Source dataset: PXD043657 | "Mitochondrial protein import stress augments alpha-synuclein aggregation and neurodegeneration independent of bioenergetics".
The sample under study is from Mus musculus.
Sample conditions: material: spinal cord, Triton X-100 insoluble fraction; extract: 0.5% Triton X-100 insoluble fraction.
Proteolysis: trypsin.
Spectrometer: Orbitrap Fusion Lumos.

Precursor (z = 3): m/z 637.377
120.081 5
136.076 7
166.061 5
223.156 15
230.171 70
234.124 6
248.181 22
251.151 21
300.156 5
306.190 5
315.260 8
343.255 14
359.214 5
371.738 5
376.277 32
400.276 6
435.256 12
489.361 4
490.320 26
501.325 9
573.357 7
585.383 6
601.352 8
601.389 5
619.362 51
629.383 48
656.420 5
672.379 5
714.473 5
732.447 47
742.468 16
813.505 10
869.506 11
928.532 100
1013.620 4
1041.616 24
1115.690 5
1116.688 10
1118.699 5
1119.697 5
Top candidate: [+229.1629]-LGTQLADLHLENK[+229.1629]
Certainty: confident, 99%
Chemical formula: C79[13C]8H146N20[15N]2O25
Backbone bonds with an ion: 12 of 12
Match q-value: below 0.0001
Protein: Ketosamine-3-kinase (Fn3krp, Q8K274)
Species: Mus musculus
Order not fixed by the main ion series: none
Peak identities: b7 928.532, intact tag 230.171, y3 619.362, b4 629.383, y4 732.447, y1 376.277, y2 490.320, b8 1041.616, internal LH 251.151, b5 742.468, internal LH-CO 223.156, b1 343.255, y5(2+) 435.256, y5 869.506, b6 813.505, b3 501.325, a1 315.260, y3-H2O 601.352, b2 400.276, a4 601.389, internal LAD 300.156, a5 714.473, a8 1013.620